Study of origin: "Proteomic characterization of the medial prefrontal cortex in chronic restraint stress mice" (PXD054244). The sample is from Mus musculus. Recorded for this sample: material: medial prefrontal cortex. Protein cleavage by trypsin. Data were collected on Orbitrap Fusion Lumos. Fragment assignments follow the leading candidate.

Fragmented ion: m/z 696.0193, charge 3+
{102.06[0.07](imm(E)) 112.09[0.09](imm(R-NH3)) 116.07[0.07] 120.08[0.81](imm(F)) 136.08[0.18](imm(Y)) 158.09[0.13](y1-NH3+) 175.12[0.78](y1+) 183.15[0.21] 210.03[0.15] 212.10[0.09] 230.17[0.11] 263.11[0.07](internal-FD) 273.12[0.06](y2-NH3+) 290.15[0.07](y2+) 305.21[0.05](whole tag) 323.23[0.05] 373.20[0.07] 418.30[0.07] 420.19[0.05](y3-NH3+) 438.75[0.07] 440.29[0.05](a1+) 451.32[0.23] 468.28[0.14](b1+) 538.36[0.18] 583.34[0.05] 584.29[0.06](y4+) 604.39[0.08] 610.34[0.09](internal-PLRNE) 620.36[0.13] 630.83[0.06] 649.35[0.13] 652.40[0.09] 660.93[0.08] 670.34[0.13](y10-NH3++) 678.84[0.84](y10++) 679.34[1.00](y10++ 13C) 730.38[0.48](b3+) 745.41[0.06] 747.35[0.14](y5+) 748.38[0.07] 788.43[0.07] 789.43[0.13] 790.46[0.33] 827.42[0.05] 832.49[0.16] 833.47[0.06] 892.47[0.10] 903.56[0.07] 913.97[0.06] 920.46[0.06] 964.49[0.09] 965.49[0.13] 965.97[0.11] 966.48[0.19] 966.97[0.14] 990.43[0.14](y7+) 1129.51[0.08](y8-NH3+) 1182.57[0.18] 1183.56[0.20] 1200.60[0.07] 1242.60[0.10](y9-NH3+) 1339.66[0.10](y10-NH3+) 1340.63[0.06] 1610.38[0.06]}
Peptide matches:
- [+304.2071]-YFDPLRNEYFFDR (high)
Monoisotopic mass: 2085.0281 Da
Precursor mass error: +3.8 ppm
Cleavages seen: 7 of 12
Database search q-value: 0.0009
Neutral mass: 2085.036 Da
Order not fixed by the main ion series: F2-D3, P4-R6, N7-E8